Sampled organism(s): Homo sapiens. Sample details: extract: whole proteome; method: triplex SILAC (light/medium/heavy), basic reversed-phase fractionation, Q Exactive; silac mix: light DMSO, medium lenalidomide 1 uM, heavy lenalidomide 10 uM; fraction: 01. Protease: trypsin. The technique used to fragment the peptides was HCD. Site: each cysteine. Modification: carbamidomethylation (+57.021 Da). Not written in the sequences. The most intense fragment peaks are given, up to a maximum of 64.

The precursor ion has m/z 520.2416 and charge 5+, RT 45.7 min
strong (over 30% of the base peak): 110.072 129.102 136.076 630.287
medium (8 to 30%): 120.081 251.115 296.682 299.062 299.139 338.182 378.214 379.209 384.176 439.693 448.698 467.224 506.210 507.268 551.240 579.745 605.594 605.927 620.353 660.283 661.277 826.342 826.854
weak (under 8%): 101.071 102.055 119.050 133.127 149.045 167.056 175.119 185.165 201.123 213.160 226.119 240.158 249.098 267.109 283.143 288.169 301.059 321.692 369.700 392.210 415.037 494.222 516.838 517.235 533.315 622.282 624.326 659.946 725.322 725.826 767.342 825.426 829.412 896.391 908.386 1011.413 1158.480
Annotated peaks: y1 at 175.119 | y2 at 338.182 | y3 at 467.224 | y4 at 630.287 | y5 at 767.342 | y5++ at 384.176 | y6 at 896.391 | y6++ at 448.698 | y7 at 1011.413 | y7++ at 506.210 | y8 at 1158.480 | y8++ at 579.745 | y9++ at 661.277 | y10++ at 725.322 | y12++ at 826.342 | y12+++ at 551.240 | y13+++ at 605.594 | y14+++ at 659.946 | b2 at 251.115 | b3 at 379.209 | b4 at 507.268 | b5 at 620.353 | b6++ at 392.210 | y6-H2O++ at 439.693 | precursor-NH3^5 at 516.838 | internal EH-H2O at 249.098 | internal EH at 267.109 | internal YSDK at 494.222 | immonium Q at 101.071 | immonium E at 102.055 | immonium H at 110.072 | immonium F at 120.081 | immonium Y at 136.076 | y13+++ isotope at 605.927 | y14+++ isotope at 660.283 | y10++ isotope at 725.826
Candidate: [Acetyl]-AHKQIYYSDKYFDEHYEYR - 0.99
Modified residues: acetylation on the N-terminus | Formula: C121H161N29O36 | Precursor mass error: +2.2 ppm | Protein match: Cyclin-dependent kinases regulatory subunit 2 (CKS2, P33552) | Location: 2-20 | Precursor neutral mass: 2596.172 Da